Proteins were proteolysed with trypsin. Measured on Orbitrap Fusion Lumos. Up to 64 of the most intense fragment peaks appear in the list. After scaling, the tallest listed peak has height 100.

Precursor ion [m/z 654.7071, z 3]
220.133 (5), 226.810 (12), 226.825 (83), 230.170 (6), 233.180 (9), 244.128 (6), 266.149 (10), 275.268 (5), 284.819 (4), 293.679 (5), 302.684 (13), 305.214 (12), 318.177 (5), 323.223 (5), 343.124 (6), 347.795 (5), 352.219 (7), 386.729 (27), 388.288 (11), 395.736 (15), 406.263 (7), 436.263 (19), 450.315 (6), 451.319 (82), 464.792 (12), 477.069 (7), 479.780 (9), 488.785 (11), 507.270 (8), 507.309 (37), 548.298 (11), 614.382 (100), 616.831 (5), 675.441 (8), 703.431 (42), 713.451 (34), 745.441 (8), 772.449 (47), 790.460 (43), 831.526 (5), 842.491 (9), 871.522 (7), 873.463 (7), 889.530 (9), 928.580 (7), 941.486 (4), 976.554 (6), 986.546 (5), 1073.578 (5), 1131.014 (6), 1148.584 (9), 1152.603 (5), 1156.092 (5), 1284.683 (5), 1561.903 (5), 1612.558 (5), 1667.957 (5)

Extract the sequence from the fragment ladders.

The precursor has m/z 654.7071 and charge 3+, which gives a neutral mass of 1961.099 Da.

y ions: C-terminus first, starting mass water plus a proton (19.018):
y1 451.319: +432.301 = K(+304.21)
y2 614.382: +163.063 = Y
y3 713.451: +99.069 = V
y4 842.491: +129.040 = E
y6 986.546: +144.055 = possibly G + S (order not shown)
y7 1073.578: +87.032 = S
From the final y ion to the whole peptide (MH+): 888.53 = a stretch of undetermined residues

The b ladder begins at 1.007 (a proton) and is read from the N-terminus:
b1 406.263: +405.256 = T with the terminal +304.21
b2 507.309: +101.046 = T
b4 703.431: +196.122 = possibly P + V (order not shown)
b5 790.460: +87.029 = S
b6 889.530: +99.070 = V
b7 976.554: +87.024 = S

Reading, N- to C-terminus: (+304.21)-TT{196.122}SVS{144.055}EVYK(+304.21) (unresolved stretches are given as masses).

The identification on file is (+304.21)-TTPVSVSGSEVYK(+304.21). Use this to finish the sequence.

196.122 = PV (calculated 196.121)
144.055 = GS (calculated 144.053)
The whole peptide comes to 1961.097 Da, against 1961.099 measured.

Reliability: 0.99
Ion assignments:
ion	m/z
int VSG	244.13
whole tag	305.21
b1	406.26
y1	451.32
b2	507.31
y2	614.38
b4	703.43
y3	713.45
b5-H2O	772.45
b5	790.46
y4	842.49
b6-H2O	871.52
b6	889.53
b7	976.55
y6	986.55
y7	1073.58